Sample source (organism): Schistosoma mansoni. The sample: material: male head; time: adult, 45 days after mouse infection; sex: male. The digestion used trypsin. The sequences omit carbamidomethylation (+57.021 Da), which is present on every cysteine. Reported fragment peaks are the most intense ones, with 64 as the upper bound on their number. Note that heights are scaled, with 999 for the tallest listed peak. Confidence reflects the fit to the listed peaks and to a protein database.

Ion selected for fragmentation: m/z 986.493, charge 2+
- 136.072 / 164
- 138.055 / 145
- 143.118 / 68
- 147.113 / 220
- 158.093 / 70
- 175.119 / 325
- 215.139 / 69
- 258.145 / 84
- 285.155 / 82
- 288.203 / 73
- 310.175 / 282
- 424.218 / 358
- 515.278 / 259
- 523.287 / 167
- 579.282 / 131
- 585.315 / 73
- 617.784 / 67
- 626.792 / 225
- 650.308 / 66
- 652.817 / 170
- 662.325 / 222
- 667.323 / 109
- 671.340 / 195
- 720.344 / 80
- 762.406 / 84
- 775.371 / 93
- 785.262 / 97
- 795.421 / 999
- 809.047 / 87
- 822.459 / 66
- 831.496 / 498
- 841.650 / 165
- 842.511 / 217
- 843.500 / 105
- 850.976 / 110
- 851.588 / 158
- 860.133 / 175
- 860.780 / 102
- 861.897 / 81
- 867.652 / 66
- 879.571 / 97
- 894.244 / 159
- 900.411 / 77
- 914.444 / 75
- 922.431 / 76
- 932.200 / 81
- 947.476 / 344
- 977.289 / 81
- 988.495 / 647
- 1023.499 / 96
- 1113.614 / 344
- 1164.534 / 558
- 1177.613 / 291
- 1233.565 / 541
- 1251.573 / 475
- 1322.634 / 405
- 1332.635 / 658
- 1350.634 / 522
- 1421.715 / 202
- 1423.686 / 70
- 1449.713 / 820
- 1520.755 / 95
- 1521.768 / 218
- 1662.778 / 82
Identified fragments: 143.12 = a2, 147.11 = y1, 285.16 = b4, 310.18 = y2, 424.22 = y3, 523.29 = y4, 617.78 = b13-17(2+), 671.34 = b7, 1164.53 = b12, 1233.57 = b13-18, 1251.57 = b13, 1322.63 = a14, 1332.64 = b14-18, 1350.63 = b14, 1421.72 = a15, 1449.71 = b15
First choice: GLGGETRPSHGDSVVVNYK
Probability: 99%
PTMs: none
Share of listed intensity explained: 41%
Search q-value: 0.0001
Order not shown by the fragments: G1-G4, E5-R7, P8-D12